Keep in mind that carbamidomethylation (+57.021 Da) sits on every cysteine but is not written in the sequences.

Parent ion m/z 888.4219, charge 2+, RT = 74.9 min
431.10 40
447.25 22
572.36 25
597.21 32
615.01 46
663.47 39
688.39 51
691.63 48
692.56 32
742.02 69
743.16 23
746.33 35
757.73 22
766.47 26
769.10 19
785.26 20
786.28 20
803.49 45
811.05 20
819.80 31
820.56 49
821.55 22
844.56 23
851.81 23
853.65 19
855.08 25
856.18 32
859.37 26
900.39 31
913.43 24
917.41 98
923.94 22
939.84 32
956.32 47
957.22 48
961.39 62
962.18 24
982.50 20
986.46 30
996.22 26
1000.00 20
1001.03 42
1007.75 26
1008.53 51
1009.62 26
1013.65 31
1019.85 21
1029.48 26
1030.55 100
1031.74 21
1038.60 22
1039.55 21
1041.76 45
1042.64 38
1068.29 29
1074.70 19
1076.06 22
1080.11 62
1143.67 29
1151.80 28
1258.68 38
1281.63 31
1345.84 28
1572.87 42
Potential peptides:
1. [Formyl]-SEWSDLLNDLQKDGK - 0.65
2. S[Formyl]EWSDLLNDLQKDGK - 0.15
Neutral mass: 1774.829 Da
What each peak is under the best match:
ion	m/z
b3	431.10
y4	447.25
y10^2	572.36
y6	688.39
b6	746.33
y13^2	766.47
y7	803.49
b7	859.37
y8	917.41
y9	1030.55
y9+i	1031.74
y10	1143.67
y11	1258.68
y12	1345.84
b13	1572.87

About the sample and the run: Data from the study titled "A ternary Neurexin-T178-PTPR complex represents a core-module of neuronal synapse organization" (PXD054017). Organisms in this study: Mus musculus and Rattus norvegicus. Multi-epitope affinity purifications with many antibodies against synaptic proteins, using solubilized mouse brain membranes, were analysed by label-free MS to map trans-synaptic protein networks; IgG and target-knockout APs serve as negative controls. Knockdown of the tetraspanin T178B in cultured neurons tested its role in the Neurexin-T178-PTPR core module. Conditions of this sample: material: brain membrane fraction; treatment: affinity purification with anti-RTN4R; method: Orbitrap Elite, CID top10. Protease used: trypsin. Fragment masses are of low resolution, good to about 0.5 m/z.